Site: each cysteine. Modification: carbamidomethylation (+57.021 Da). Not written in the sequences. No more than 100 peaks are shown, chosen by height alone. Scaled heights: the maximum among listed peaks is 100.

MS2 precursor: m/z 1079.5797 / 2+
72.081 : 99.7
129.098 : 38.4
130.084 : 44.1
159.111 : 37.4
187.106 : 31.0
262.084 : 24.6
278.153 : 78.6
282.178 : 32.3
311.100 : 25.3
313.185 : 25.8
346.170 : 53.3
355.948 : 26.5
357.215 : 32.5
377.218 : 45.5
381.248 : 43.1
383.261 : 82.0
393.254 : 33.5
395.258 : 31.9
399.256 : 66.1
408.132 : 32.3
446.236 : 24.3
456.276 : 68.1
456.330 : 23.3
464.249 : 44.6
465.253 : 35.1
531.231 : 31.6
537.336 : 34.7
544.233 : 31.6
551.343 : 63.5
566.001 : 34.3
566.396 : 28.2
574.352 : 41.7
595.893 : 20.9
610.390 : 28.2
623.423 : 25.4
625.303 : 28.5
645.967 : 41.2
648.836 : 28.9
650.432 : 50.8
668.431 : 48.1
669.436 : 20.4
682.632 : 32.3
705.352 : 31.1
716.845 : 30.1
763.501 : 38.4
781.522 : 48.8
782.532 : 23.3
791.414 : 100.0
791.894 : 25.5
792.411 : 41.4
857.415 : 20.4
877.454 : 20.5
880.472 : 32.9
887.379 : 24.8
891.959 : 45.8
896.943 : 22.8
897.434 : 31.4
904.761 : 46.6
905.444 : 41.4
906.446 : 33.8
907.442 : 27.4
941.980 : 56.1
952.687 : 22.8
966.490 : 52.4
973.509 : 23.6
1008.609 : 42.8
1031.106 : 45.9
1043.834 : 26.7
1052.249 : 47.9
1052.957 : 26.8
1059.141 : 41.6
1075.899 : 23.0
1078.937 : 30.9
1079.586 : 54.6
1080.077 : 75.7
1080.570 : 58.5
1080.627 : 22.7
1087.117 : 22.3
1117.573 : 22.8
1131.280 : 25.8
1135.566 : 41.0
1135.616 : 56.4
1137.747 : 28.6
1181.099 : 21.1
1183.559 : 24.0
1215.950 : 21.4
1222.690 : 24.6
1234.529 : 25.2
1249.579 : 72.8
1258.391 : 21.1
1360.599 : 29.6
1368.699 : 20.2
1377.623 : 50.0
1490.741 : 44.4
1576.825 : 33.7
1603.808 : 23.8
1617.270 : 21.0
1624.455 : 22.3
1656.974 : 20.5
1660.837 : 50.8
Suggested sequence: VLSVVGLLQDEVDPMVSVMK (99%)
Elemental formula: C95H164N22O30S2 | Share of listed intensity explained: 34% | Order taken from the database: V1-L2, S3-V4, D10-D13, P14-V16, M19-K20
Fragment annotation: [(72.081, "imm V"), (130.084, "y1-NH3"), (278.153, "y2"), (282.178, "b3-H2O"), (377.218, "y3"), (381.248, "b4-H2O"), (399.256, "b4"), (446.236, "y4-H2O"), (464.249, "y4"), (537.336, "b6-H2O"), (625.303, "y11(2+)"), (650.432, "b7-H2O"), (668.431, "b7"), (669.436, "b7+i"), (763.501, "b8-H2O"), (781.522, "b8"), (782.532, "b8+i"), (791.414, "y7"), (792.411, "y7+i"), (973.509, "y18(2+)"), (1135.616, "b11-H2O"), (1249.579, "y11"), (1360.599, "y12-NH3"), (1377.623, "y12"), (1490.741, "y13"), (1603.808, "y14"), (1660.837, "y15")]

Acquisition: This one is from Morus alba. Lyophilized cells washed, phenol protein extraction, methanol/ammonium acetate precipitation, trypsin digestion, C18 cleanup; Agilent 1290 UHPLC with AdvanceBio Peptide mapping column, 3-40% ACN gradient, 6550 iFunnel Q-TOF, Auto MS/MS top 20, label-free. Sample conditions: material: suspension culture cells; extract: total protein, phenol extraction, tryptic digest. The protease here was trypsin. Data were collected with CID fragmentation on 6550 iFunnel Q-TOF LC/MS.